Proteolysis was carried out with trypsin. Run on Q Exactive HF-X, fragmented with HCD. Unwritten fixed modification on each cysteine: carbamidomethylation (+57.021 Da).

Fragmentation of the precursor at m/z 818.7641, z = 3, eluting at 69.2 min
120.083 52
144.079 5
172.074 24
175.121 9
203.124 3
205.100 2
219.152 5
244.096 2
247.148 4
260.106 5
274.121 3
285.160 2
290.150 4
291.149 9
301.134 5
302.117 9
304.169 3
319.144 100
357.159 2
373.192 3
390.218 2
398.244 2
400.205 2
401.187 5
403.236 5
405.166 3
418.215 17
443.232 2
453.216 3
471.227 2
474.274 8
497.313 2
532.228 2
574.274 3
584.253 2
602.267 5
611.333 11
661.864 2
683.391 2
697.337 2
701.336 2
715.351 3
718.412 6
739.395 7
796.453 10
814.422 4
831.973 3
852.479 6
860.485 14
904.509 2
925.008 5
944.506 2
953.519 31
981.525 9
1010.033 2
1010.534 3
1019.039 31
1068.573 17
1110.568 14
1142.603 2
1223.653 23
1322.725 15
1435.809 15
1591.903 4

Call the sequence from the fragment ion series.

A neutral mass of 2453.270 Da follows from the precursor at m/z 818.7641 with charge 3+.

y series, read from the C-terminus, starting from water plus a proton (19.018):
y1 175.121: +156.103 = R
y2 290.150: +115.029 = D
y3 403.236: +113.086 = L/I
y4 474.274: +71.038 = A
y5 611.333: +137.059 = H
y6 739.395: +128.062 = Q
y7 852.479: +113.084 = L/I
y8 981.525: +129.046 = E
y9 1110.568: +129.043 = E
y10 1223.653: +113.085 = L/I
y11 1322.725: +99.072 = V
y12 1435.809: +113.084 = L/I
y(n) 1591.903: +156.094 = tentatively R, or G + V, order unknown
Beyond the last y ion, up to the whole peptide (MH+): 862.37 = an unread stretch

b ladder from the N-terminus, baseline proton = 1.007:
b2 172.074: +171.067 = tentatively G + N, order unknown
b3 319.144: +147.070 = F
b4 418.215: +99.071 = V

From b 418.215, y 1591.903 and the neutral mass: 445.17 = an unread stretch

The steps fix [gap 171.067]FV[gap 445.17][gap 156.094]LVLEELQHALDR, where a mass stands for residues that they leave open. L is written for L/I.

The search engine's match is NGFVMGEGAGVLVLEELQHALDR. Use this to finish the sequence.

The gap of 171.067 is NG, calculated 171.064.
The gap of 445.17 is MGEGA, calculated 445.163.
The gap of 156.094 is GV, calculated 156.090.
The peptide's calculated mass is 2453.237 Da.

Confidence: 99%
Fragment assignments: 120.083 immonium F | 144.079 a2 | 172.074 b2 | 175.121 y1 | 205.100 internal GF | 219.152 internal FV-CO | 244.096 internal GEG | 247.148 internal FV | 285.160 internal GAGV | 290.150 y2 | 291.149 a3 | 301.134 b3-H2O | 302.117 b3-NH3 | 304.169 internal GFV | 319.144 b3 | 390.218 a4 | 400.205 b4-H2O | 401.187 b4-NH3 | 403.236 y3 | 418.215 b4 | 474.274 y4 | 532.228 b5-NH3 | 611.333 y5 | 661.864 y11 2+ | 718.412 y12 2+ | 739.395 y6 | 796.453 y14 2+ | 831.973 y15 2+ | 852.479 y7 | 860.485 y16 2+ | 925.008 y17 2+ | 944.506 y18-H2O 2+ | 953.519 y18 2+ | 981.525 y8 | 1010.033 y19-H2O 2+ | 1010.534 y19-NH3 2+ | 1019.039 y19 2+ | 1068.573 y20 2+ | 1110.568 y9 | 1223.653 y10 | 1322.725 y11 | 1435.809 y12 | 1591.903 y14